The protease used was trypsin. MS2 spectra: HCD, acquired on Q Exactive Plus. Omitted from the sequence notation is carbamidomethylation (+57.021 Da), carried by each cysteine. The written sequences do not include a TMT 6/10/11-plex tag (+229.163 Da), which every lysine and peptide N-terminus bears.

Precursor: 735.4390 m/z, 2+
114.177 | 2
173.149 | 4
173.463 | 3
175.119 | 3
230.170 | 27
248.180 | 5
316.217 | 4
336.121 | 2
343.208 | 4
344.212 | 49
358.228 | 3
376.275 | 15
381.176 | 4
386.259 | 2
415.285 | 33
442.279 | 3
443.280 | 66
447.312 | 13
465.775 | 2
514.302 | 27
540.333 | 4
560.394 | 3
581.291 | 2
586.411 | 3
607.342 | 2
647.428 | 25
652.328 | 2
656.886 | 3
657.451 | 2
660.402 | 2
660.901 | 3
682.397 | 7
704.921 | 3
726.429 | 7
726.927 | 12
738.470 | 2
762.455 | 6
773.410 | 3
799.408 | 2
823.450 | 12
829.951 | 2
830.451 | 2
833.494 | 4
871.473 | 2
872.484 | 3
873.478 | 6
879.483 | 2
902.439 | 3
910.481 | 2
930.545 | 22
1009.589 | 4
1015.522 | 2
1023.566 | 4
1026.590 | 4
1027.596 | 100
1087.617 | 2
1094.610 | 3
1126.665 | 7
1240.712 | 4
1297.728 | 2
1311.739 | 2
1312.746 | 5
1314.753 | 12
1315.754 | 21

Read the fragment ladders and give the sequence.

The precursor is at m/z 735.4390, its charge is 2+, and its neutral mass is 1468.863 Da.

In the y series, reading runs from the C-terminus and begins at water plus a proton (19.018):
y1 376.275: +357.257 = K(+229.16)
y2 447.312: +71.037 = A
y3 560.394: +113.082 = L/I
y4 647.428: +87.034 = S
y5 762.455: +115.027 = D
y6 833.494: +71.039 = A
y7 930.545: +97.051 = P
y8 1027.596: +97.051 = P
y9 1126.665: +99.069 = V
Mass difference, last y ion to MH+: 343.21 = N with the terminal +229.16

b ions, from the N-terminus, starting at a proton (1.007):
b1 344.212: +343.205 = N with the terminal +229.16
b2 443.280: +99.068 = V
b3 540.333: +97.053 = P
b? 823.450: +283.117 = perhaps P + W (order unknown)
b? 910.481: +87.031 = S
b? 1023.566: +113.085 = L/I
b? 1094.610: +71.044 = A
Difference between MH+ less water and the last b ion: 357.25 = K(+229.16)

The matched peptide reads NVPPADSIAK and has a calculated mass of 1468.866 Da. The mass differences alone cannot distinguish L from I.

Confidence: 99%
What each peak is: 376.28 -> y1; 447.31 -> y2; 560.39 -> y3; 647.43 -> y4; 762.46 -> y5; 833.49 -> y6; 930.55 -> y7; 465.78 -> y7++; 1027.60 -> y8; 514.30 -> y8++; 1126.67 -> y9; 344.21 -> b1; 443.28 -> b2; 540.33 -> b3; 823.45 -> b6; 910.48 -> b7; 1023.57 -> b8; 1094.61 -> b9; 1009.59 -> y8-H2O; 316.22 -> a1; 415.29 -> a2; 726.43 -> prec-H2O++; 726.93 -> prec-NH3++; 381.18 -> int PPAD; 581.29 -> int PPADSI; 230.17 -> whole tag